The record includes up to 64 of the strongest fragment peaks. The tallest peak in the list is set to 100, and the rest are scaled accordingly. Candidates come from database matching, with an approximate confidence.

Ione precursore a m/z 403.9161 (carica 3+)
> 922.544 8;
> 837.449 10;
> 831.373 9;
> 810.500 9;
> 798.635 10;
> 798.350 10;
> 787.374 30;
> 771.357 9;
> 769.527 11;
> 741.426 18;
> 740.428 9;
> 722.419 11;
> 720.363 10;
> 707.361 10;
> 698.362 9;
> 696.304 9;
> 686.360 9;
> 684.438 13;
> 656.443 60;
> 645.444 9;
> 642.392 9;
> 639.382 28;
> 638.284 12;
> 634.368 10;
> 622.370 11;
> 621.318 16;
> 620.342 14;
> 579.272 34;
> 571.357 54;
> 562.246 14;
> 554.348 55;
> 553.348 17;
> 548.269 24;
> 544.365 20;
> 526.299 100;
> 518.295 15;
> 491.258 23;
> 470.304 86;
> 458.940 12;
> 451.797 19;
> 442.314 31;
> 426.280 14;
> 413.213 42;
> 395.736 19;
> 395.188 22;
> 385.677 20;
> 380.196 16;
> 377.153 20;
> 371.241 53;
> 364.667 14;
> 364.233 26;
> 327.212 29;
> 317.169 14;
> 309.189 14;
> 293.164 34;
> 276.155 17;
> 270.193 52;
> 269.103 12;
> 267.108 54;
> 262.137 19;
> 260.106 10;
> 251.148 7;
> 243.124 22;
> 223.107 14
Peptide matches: {"RITVTIIHEK": "99%"}
Modifications: none
Calculated monoisotopic mass: 1208.7241 Da
Mass error: +2.0 ppm
Cleavages seen: 7 of 9
Organism: Mus musculus
Ion assignments: 276.155 = y2, 413.213 = y3, 526.299 = y4, 639.382 = y5, 740.428 = y6, 270.193 = b2, 371.241 = b3, 470.304 = b4, 571.357 = b5, 684.438 = b6, 722.419 = y6-H2O, 922.544 = y8-H2O, 553.348 = b5-H2O, 442.314 = a4, 656.443 = a6, 364.233 = int(IIH)

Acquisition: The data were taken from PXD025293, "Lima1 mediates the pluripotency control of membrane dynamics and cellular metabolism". Sample origin: Mus musculus. Conditions of this sample: treatment: proximity-dependent biotinylation of Lima1 interactors; extract: anti-biotin antibody enrichment of biotinylated peptides. Proteins were proteolysed with trypsin. Instrument for these spectra: timsTOF Pro. These are deconvoluted peaks, so an ion of higher charge, the precursor included, can appear at its 1+ m/z.